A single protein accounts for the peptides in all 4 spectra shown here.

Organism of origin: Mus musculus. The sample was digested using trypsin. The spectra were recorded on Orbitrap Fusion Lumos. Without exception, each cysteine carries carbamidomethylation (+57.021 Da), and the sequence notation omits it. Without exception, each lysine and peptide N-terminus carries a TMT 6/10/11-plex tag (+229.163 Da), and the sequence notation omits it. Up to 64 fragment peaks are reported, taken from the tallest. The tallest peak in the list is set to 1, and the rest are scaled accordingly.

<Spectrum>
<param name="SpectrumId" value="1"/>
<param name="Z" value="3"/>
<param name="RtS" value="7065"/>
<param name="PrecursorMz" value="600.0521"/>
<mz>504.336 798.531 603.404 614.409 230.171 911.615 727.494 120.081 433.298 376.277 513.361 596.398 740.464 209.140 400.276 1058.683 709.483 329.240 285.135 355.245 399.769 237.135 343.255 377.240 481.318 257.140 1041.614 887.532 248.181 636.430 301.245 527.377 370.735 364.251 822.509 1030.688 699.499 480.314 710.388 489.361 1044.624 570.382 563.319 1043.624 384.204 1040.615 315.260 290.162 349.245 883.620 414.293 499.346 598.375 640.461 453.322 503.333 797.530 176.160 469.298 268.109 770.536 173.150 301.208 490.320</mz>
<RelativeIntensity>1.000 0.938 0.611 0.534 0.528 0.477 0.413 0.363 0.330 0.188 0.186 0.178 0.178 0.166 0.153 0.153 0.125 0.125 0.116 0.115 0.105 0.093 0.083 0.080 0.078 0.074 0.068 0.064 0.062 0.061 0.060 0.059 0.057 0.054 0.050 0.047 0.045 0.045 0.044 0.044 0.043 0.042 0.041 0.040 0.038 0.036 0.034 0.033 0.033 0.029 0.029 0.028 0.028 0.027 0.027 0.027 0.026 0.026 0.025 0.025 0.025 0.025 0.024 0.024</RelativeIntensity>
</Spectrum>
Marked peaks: 120.08 (F immonium); 209.14 (int(HV-CO)); 230.17 (cleaved tag); 237.14 (int(HV)); 257.14 (int(FH-CO)); 285.14 (int(FH)); 301.25 (a1); 329.24 (b1); 370.74 (y5++); 376.28 (y1); 384.20 (int(FHV)); 400.28 (b2); 433.30 (y2); 504.34 (y3); 513.36 (b3); 596.40 (b4-H2O); 598.38 (b9++); 603.40 (y4); 614.41 (b4); 699.50 (a5); 709.48 (b5-H2O); 727.49 (b5); 740.46 (y5); 770.54 (a6); 798.53 (b6); 883.62 (a7); 887.53 (y6); 911.62 (b7); 1030.69 (a8); 1058.68 (b8)
ID: VALTIALFHVAGK
How sure: very high

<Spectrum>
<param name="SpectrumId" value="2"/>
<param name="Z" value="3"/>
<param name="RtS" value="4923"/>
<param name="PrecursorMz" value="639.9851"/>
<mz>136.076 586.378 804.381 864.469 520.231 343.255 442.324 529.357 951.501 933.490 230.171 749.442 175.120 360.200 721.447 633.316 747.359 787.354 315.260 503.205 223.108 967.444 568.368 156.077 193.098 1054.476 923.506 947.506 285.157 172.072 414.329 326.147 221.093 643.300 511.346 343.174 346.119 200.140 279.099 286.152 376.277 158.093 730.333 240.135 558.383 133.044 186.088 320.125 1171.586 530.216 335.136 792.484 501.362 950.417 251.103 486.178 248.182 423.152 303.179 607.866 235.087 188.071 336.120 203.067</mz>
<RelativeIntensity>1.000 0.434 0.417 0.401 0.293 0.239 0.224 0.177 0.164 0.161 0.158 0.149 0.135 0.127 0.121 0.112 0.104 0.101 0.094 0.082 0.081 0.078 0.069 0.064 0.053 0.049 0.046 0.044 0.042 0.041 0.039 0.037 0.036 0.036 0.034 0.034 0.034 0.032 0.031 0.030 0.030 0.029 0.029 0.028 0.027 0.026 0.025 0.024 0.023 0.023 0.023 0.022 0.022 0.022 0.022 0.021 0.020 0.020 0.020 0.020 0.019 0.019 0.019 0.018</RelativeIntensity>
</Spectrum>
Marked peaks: 133.04 (C(cam) immonium); 136.08 (Y immonium); 158.09 (y1-NH3); 172.07 (int(GN)); 175.12 (y1); 186.09 (int(GQ)); 193.10 (int(GY-CO)); 203.07 (int(DS)); 221.09 (int(GY)); 223.11 (int(SY-CO)); 230.17 (cleaved tag); 251.10 (int(SY)); 279.10 (int(YD)); 285.16 (int(GNI)); 286.15 (y2-NH3); 303.18 (y2); 315.26 (a1); 335.14 (int(YGN)); 336.12 (int(GYD)); 343.17 (y3-NH3); 343.26 (b1); 346.12 (int(CGQ)); 360.20 (y3); 414.33 (a2); 423.15 (int(SGYD)); 442.32 (b2); 501.36 (a3); 503.21 (y4-NH3); 511.35 (b3-H2O); 520.23 (y4); 529.36 (b3); 558.38 (a4); 568.37 (b4-H2O); 586.38 (b4); 633.32 (y5); 721.45 (a5); 730.33 (y6-NH3); 747.36 (y6); 749.44 (b5); 787.35 (y7-NH3); 804.38 (y7); 864.47 (b6); 923.51 (a7); 933.49 (b7-H2O); 950.42 (y8-NH3); 951.50 (b7); 967.44 (y8); 1054.48 (y9); 1171.59 (b9)
ID: LVSGYDSYGNICGQR
How sure: very high

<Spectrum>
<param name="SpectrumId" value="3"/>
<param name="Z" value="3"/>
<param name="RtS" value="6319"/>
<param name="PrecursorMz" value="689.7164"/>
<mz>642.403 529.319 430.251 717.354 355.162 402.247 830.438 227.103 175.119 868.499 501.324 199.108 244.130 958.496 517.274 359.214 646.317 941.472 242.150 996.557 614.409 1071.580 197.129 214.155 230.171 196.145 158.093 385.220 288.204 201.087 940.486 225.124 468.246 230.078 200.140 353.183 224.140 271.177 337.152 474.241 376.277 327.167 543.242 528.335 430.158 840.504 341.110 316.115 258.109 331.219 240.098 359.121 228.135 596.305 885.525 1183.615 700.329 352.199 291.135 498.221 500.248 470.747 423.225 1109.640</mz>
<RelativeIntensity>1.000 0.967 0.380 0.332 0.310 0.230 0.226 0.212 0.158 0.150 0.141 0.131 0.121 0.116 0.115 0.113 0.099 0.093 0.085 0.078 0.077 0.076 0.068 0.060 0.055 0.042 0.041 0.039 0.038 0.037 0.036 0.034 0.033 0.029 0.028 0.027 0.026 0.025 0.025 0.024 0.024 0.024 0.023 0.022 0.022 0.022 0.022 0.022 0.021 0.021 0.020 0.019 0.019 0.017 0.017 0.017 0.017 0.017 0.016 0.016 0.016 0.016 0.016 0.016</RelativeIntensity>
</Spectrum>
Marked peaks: 158.09 (y1-NH3); 175.12 (y1); 199.11 (int(PE-CO)); 200.14 (int(NL-CO)); 201.09 (int(AE)); 214.16 (int(QL-CO)); 227.10 (int(PE)); 228.14 (int(NL)); 230.08 (int(DN)); 230.17 (cleaved tag); 240.10 (int(EQ-H2O)); 242.15 (int(QL)); 258.11 (int(EQ)); 271.18 (y2-NH3); 288.20 (y2); 316.12 (int(AED)); 331.22 (a1); 337.15 (int(PEQ-H2O)); 341.11 (int(EDN-H2O)); 355.16 (int(PEQ)); 359.12 (int(EDN)); 359.21 (b1); 385.22 (y3-NH3); 402.25 (y3); 430.16 (int(AEDN)); 430.25 (b2); 468.25 (int(IPEQ)); 470.75 (y8-H2O++); 500.25 (y4-NH3); 501.32 (a3); 517.27 (y4); 529.32 (b3); 596.31 (int(PEQLQ)); 614.41 (a4); 642.40 (b4); 646.32 (y5); 700.33 (y6-NH3); 717.35 (y6); 830.44 (y7); 840.50 (a6); 868.50 (b6); 940.49 (y8-H2O); 941.47 (y8-NH3); 958.50 (y8); 996.56 (b7); 1071.58 (y9); 1109.64 (b8)
ID: EAVIPEQLQIAEDNLR
How sure: very high

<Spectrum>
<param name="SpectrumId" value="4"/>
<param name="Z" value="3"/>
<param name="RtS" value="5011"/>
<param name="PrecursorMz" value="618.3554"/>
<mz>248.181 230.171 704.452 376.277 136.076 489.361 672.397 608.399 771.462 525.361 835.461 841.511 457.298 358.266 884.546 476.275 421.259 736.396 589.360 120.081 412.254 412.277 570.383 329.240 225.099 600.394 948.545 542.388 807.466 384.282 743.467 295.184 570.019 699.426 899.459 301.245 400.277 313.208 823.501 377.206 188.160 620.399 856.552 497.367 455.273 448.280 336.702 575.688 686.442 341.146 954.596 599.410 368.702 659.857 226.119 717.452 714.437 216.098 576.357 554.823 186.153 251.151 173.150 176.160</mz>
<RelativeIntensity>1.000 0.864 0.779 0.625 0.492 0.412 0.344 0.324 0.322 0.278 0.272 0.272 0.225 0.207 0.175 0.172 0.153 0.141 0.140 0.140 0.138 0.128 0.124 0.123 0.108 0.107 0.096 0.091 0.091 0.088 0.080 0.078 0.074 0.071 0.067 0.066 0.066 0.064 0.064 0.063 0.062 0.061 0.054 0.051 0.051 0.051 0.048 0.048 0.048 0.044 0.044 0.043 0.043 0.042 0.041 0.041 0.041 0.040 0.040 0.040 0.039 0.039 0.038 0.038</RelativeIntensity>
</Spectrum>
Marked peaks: 136.08 (Y immonium); 230.17 (cleaved tag); 358.27 (y1-H2O); 376.28 (y1); 377.21 (b1); 412.25 (y5-H2O++); 412.28 (b2-CH4SO); 421.26 (y5++); 448.28 (a2); 476.28 (b2); 489.36 (y2); 525.36 (b3-CH4SO); 589.36 (b3); 599.41 (y3-H2O); 600.39 (y3-NH3); 672.40 (b4-CH4SO); 686.44 (y4-H2O); 704.45 (y4); 736.40 (b4); 823.50 (y5-H2O); 835.46 (b5-CH4SO); 841.51 (y5); 899.46 (b5); 948.55 (b6-CH4SO); 954.60 (y6)
ID: M(ox)VLM(ox)YIHSQLK
How sure: very high

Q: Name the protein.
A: Choline transporter-like protein 1 (Slc44a1, Q6X893).

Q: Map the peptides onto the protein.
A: LVSGYDSYGNICGQR (57-71), EAVIPEQLQIAEDNLR (271-286), VALTIALFHVAGK (313-325), MVLMYIHSQLK (457-467).

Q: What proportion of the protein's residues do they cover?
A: That is 55 of 653 residues, so 8%.